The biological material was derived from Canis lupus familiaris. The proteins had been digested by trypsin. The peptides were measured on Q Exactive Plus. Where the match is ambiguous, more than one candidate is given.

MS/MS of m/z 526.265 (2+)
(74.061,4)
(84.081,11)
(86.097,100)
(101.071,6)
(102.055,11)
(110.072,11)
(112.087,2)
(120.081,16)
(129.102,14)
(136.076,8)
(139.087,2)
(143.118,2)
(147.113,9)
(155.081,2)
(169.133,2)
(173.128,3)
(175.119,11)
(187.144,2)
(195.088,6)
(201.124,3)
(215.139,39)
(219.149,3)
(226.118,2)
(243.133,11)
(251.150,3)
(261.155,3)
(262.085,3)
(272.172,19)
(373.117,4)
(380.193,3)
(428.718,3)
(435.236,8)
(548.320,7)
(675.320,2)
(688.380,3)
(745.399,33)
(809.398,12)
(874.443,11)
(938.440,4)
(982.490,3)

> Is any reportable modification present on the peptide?
Yes (oxidation on M5).

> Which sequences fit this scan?
LEGGM[Oxidation]LYPR (0.99)

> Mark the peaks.
86.097 (imm(L/I)); 102.055 (imm(E)); 112.087 (imm(R-NH3)); 136.076 (imm(Y)); 175.119 (y1); 215.139 (a2); 243.133 (b2); 262.085 (internal-GGM[Oxidation]); 272.172 (y2); 435.236 (y3); 548.320 (y4); 688.380 (y6-CH4SO); 745.399 (y7-CH4SO); 809.398 (y7); 874.443 (y8-CH4SO); 938.440 (y8)

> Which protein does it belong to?
Beta-glucuronidase (GUSB, O18835), residues 23 to 31.

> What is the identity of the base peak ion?
m/z: 86.097 | Ion: imm(L/I) | Description: the immonium ion of leucine or isoleucine

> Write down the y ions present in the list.
y1, y2, y3, y4, y7 and y8.

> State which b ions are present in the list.
b2.